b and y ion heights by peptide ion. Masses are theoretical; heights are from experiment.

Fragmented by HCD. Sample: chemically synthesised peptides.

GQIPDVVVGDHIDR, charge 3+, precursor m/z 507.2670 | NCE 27
```text
175.119 5 [y1+]
186.087 77 [b2+]
290.146 2 [y2+]
299.171 10 [b3+]
403.230 2 [y3+]
406.206 3 [y7++]
455.741 4 [y8++]
505.275 10 [y9++]
540.289 8 [y4+]
562.788 6 [y10++]
611.315 100 [y11++]
655.316 3 [y5+]
667.857 18 [y12++]
712.337 27 [y6+]
811.406 27 [y7+]
910.474 15 [y8+]
1009.543 5 [y9+]
1124.569 5 [y10+]
```

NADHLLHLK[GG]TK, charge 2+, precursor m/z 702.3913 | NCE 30
```text
147.113 15 [y1+]
186.087 14 [b2+]
248.160 30 [y2+]
438.173 32 [b4+]
490.298 44 [y3+]
551.257 54 [b5+]
552.338 100 [y8++]
578.815 36 [b9++]
603.382 33 [y4+]
609.851 35 [y9++]
629.339 32 [b10++]
645.370 58 [y10++]
664.341 36 [b6+]
740.441 63 [y5+]
801.400 20 [b7+]
853.525 71 [y6+]
914.484 28 [b8+]
966.609 41 [y7+]
1103.668 20 [y8+]
1156.622 26 [b9+]
1218.695 11 [y9+]
```

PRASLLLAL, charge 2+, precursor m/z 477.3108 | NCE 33
```text
132.102 28 [y1+]
203.139 31 [y2+]
254.161 2 [b2+]
263.161 1 [b5++]
319.703 5 [b6++]
376.245 2 [b7++]
412.230 1 [b4+]
525.314 23 [b5+]
638.398 100 [b6+]
751.482 63 [b7+]
822.520 20 [b8+]
```

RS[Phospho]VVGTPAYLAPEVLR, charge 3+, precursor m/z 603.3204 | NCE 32
```text
175.119 7 [y1+]
288.203 2 [y2+]
307.187 22 [y5++]
340.660 1 [b6++]
342.706 3 [y6++]
387.271 6 [y3+]
389.186 5 [b7++]
424.705 9 [b8++]
506.237 4 [b9++]
516.314 5 [y4+]
522.244 4 [b4+]
564.824 3 [y10++]
579.265 3 [b5+]
613.367 100 [y5+]
680.313 12 [b6+]
684.404 57 [y6+]
797.488 31 [y7+]
848.403 51 [b8+]
960.551 15 [y8+]
1011.466 26 [b9+]
1031.588 5 [y9+]
1128.641 2 [y10+]
1195.587 2 [b11+]
```

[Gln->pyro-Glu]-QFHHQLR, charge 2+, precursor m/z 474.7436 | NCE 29
```text
175.119 22 [y1+]
277.164 13 [y4++]
288.203 15 [y2+]
331.146 1 [b5++]
345.693 47 [y5++]
396.167 52 [b3+]
416.262 46 [y3+]
419.228 2 [y6++]
533.226 14 [b4+]
553.320 100 [y4+]
661.284 11 [b5+]
690.379 3 [y5+]
774.368 6 [b6+]
```

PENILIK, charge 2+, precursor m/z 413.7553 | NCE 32
```text
147.113 100 [y1+]
227.103 27 [b2+]
260.197 36 [y2+]
341.146 68 [b3+]
373.281 22 [y3+]
454.230 78 [b4+]
486.365 7 [y4+]
567.314 23 [b5+]
600.408 23 [y5+]
729.451 45 [y6+]
```

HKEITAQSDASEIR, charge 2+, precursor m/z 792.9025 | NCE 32
```text
175.119 13 [y1+]
266.161 50 [b2+]
288.203 20 [y2+]
395.204 23 [b3+]
508.288 12 [b4+]
575.315 22 [y5+]
609.336 8 [b5+]
680.373 8 [b6+]
690.342 10 [y6+]
724.373 39 [y13++]
777.374 13 [y7+]
905.432 14 [y8+]
976.469 30 [y9+]
1077.517 57 [y10+]
1190.601 37 [y11+]
1297.602 8 [b12+]
1319.644 100 [y12+]
1447.739 13 [y13+]
```

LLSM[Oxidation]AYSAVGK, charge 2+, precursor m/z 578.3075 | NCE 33
```text
147.113 11 [y1+]
204.134 53 [y2+]
227.175 56 [b2+]
303.203 22 [y3+]
314.207 11 [b3+]
374.240 15 [y4+]
421.707 10 [y8++]
461.272 32 [y5+]
465.223 24 [y9++]
521.766 10 [y10++]
532.280 2 [b5+]
624.335 41 [y6+]
695.372 81 [y7+]
842.408 20 [y8+]
853.412 2 [b8+]
929.440 100 [y9+]
1042.524 10 [y10+]
```

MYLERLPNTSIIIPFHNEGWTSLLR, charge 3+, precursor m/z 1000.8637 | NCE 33
```text
175.119 17 [y1+]
288.203 6 [y2+]
295.111 17 [b2+]
488.319 6 [y4+]
509.263 5 [b8++]
559.787 7 [b9++]
589.367 7 [y5+]
603.303 10 [b10++]
606.810 32 [y10++]
659.845 4 [b11++]
680.344 5 [y11++]
693.339 9 [b5+]
728.870 35 [y12++]
775.446 6 [y6+]
785.412 6 [y13++]
806.423 14 [b6+]
832.468 24 [y7+]
961.510 21 [y8+]
963.519 5 [b16++]
1075.553 47 [y9+]
1118.566 4 [b9+]
1205.598 25 [b10+]
1206.612 19 [b20++]
1212.612 19 [y10+]
1318.682 33 [b11+]
1359.680 14 [y11+]
1413.736 4 [b24++]
1431.766 29 [b12+]
1456.733 100 [y12+]
1544.850 17 [b13+]
1569.817 10 [y13+]
1788.972 4 [b15+]
```

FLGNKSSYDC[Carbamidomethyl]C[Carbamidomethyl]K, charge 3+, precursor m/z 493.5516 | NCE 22
```text
261.160 10 [b2+]
467.174 2 [y3+]
524.215 2 [y8++]
581.237 1 [y9++]
582.201 3 [y4+]
609.748 100 [y10++]
666.290 21 [y11++]
745.264 1 [y5+]
832.296 2 [y6+]
919.328 3 [y7+]
```

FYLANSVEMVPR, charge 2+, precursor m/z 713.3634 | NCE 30
```text
175.119 5 [y1+]
272.172 40 [y2+]
311.139 100 [b2+]
371.240 11 [y3+]
424.223 29 [b3+]
495.260 6 [b4+]
502.281 18 [y4+]
558.298 2 [y10++]
609.303 2 [b5+]
631.323 42 [y5+]
696.335 2 [b6+]
730.392 25 [y6+]
817.424 34 [y7+]
931.467 70 [y8+]
1002.504 86 [y9+]
1115.588 58 [y10+]
1278.651 3 [y11+]
```

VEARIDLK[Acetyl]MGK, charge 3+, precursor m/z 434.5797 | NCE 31
```text
147.113 35 [y1+]
204.134 32 [y2+]
229.118 7 [b2+]
335.175 20 [y3+]
456.257 8 [b4+]
501.792 2 [y8++]
505.280 9 [y4+]
537.310 67 [y9++]
569.341 2 [b5+]
601.832 100 [y10++]
618.364 8 [y5+]
684.367 2 [b6+]
733.391 3 [y6+]
```

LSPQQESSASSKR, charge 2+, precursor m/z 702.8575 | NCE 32
```text
175.119 3 [y1+]
201.123 2 [b2+]
390.246 1 [y3+]
477.278 2 [y4+]
490.244 1 [y9++]
548.315 1 [y5+]
554.273 4 [y10++]
602.799 100 [y11++]
635.347 3 [y6+]
646.315 13 [y12++]
722.379 9 [y7+]
851.422 10 [y8+]
979.480 17 [y9+]
1107.539 3 [y10+]
1204.592 5 [y11+]
```

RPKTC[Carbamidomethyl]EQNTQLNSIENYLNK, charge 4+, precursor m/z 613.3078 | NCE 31
```text
147.113 8 [y1+]
242.156 1 [b4++]
254.161 14 [b2+]
261.156 36 [y2+]
322.171 1 [b5++]
338.831 1 [b8+++]
372.514 17 [b9+++]
374.240 20 [y3+]
382.256 3 [b3+]
386.692 2 [b6++]
415.200 3 [b10+++]
447.240 4 [y7++]
450.721 9 [b7++]
452.894 2 [b11+++]
483.304 2 [b4+]
490.909 1 [b12+++]
507.743 20 [b8++]
519.919 21 [b13+++]
537.303 13 [y4+]
558.267 29 [b9++]
622.296 66 [b10++]
643.334 2 [b5+]
651.346 32 [y5+]
678.838 26 [b11++]
735.860 19 [b12++]
765.374 3 [y19+++]
772.377 6 [b6+]
779.376 16 [b13++]
780.389 100 [y6+]
835.918 1 [b14++]
893.473 21 [y7+]
900.436 9 [b7+]
957.460 3 [b16++]
980.505 23 [y8+]
1014.479 5 [b8+]
1094.548 14 [y9+]
1095.534 10 [b18++]
1115.526 3 [b9+]
1207.632 3 [y10+]
1243.585 2 [b10+]
1356.669 1 [b11+]
```